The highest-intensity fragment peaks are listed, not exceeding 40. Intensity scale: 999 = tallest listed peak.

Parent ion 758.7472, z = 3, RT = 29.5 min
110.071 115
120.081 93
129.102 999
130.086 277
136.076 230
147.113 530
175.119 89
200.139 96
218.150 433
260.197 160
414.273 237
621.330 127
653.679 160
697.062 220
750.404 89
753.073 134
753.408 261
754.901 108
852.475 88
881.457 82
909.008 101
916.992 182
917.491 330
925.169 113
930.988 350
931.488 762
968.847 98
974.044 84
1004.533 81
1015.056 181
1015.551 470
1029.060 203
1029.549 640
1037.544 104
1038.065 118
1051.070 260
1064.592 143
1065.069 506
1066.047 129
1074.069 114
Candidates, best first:
1. GEDRIIFKETMDRIGVPVAK | probable, 90%
Mass error: -0.2 ppm | Matched intensity: 49% | Bonds covered: 6 of 19 | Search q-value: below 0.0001 | Protein's organism: Akkermansia muciniphila | Precursor neutral mass: 2273.220 Da
Peak assignments:
147.113	y1
218.150	y2
414.273	y4
852.475	y15(2+)
909.008	y16(2+)
881.457	b15(2+)
930.988	b16(2+)
1029.060	b18(2+)
129.102	y1-H2O
130.086	y1-NH3
200.139	y2-H2O
753.073	precursor-NH3(3+)
120.081	F immonium
753.408	precursor-NH3(3+) M+1
931.488	b16(2+) M+1

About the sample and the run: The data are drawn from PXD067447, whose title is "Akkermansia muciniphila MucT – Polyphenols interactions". Sample: Akkermansia muciniphila ATCC BAA-835. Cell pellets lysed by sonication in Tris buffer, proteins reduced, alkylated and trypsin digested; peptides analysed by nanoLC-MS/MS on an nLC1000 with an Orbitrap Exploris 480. The sample: strain: MucT (ATCC BAA-835); material: cells; medium: basal medium; treatment: vehicle control; time: 21 h. Protease for the digest: trypsin. Mass spectrometer Orbitrap Exploris 480, fragmentation HCD.